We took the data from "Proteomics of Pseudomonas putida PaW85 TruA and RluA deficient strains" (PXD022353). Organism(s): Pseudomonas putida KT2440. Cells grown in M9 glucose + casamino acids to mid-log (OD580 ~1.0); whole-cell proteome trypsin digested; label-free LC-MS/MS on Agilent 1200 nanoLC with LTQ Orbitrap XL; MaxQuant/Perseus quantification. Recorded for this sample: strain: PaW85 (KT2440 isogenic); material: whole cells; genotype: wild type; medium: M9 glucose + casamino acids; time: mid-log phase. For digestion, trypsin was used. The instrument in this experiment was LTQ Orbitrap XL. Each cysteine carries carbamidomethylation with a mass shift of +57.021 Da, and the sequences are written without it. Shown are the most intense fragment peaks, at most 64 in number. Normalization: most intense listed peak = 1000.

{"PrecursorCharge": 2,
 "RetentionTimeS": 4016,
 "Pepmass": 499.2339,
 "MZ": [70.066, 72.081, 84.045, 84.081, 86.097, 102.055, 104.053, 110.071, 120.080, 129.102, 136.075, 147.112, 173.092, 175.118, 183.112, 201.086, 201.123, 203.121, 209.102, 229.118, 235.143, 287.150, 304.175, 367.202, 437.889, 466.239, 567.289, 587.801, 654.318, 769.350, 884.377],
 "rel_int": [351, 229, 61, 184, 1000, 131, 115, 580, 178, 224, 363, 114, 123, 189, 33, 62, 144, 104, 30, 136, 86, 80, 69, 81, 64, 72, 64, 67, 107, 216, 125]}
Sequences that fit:
1. LDDSTFSGR	99%
Mods: none
Chemical formula: C41H64N12O17
Mass error: +2.0 ppm
Matched intensity: 41%
From protein: AsmA domain-containing protein (PP_0287, Q88R47)
Position in protein: 365-373
Protein's organism: Pseudomonas putida
Precursor neutral mass: 996.453 Da
Order not shown by the fragments: F6-G8
Ion assignments: immonium L/I at 86.097, y7 at 769.350, y1 at 175.118, immonium F at 120.080, a2 at 201.123, b2 at 229.118, y8 at 884.377, y6 at 654.318, y4 at 466.239, y5 at 567.289